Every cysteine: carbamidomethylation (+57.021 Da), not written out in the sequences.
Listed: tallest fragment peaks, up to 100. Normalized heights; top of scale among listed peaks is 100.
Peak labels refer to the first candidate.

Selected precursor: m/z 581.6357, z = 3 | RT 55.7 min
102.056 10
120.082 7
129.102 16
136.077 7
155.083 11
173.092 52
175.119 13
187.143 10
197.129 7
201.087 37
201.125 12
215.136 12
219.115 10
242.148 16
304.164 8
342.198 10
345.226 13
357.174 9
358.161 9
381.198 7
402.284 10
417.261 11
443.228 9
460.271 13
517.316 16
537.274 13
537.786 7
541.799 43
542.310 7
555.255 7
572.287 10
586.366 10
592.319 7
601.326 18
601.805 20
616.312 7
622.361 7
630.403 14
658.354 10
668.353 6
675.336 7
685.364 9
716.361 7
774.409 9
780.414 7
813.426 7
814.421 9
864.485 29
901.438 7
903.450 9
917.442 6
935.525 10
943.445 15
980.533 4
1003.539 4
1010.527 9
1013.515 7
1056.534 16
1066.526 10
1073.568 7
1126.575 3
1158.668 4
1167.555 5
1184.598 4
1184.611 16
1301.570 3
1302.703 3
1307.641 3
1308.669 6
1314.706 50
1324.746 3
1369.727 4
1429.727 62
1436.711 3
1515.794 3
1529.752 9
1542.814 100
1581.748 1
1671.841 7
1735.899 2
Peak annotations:
y1: 175.119
y2: 304.164
y3: 460.271
y8: 1073.568
y8(2+): 537.274
y10: 1314.706
y11: 1429.727
y12: 1542.814
y13: 1671.841
b2: 201.087
y3-NH3: 443.228
y4-NH3: 572.287
y5-NH3: 685.364
y6-H2O: 813.426
y6-NH3: 814.421
y7-NH3: 943.445
y8-NH3: 1056.534
y9-NH3: 1184.598
y9-H2O(2+): 592.319
a2: 173.092
internal DIQ: 357.174
internal ELD: 358.161
imm E: 102.056
Candidates:
- AELDIQLEELERER 0.99
Calculated monoisotopic mass: 1741.8846 Da | Backbone bonds with an ion: 8 of 13 | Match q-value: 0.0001 | Observed mass: 1741.885 Da

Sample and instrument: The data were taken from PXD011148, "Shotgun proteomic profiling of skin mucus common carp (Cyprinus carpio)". Organism(s): Cyprinus carpio. The sample: material: skin mucus; treatment: Ichthyophthirius multifiliis exposure by cohabitation; time: 1 day post-exposure; group: exposed 1 day. Proteolysis was carried out with trypsin. The instrument was TripleTOF 5600.